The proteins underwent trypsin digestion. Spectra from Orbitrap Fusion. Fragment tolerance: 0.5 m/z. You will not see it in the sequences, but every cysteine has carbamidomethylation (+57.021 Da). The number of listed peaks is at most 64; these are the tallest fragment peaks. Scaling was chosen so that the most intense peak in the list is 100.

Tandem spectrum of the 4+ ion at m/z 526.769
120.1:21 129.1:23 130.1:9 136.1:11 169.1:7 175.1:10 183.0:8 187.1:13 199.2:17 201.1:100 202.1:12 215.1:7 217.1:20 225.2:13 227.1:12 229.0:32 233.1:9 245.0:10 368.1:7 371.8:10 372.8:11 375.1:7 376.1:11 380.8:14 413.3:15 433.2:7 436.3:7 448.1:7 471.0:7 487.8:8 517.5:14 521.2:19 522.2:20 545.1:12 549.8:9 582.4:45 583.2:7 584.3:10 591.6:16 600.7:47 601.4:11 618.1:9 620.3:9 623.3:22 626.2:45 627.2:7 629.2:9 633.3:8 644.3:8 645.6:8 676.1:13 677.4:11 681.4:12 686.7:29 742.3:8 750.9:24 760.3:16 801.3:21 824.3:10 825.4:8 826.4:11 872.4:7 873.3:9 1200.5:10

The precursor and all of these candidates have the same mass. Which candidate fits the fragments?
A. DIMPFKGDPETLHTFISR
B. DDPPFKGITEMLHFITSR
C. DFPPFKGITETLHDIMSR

A.

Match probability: 99%
Interpreted peaks:
imm. F	120.1
y(1)	175.1
a(2)	201.1
b(2)	229.0
y(2)-NH3	245.0
y(3)	375.1
y(6)++	380.8
y(8)++	487.8
y(4)	522.2
y(15)+++	582.4
y(10)++	600.7
y(5)	623.3
y(16)+++	626.2
b(17)+++	644.3
y(12)++	686.7
y(13)++	750.9
y(6)	760.3
y(14)++	824.3
y(7) or y(15)++	873.3
y(10)	1200.5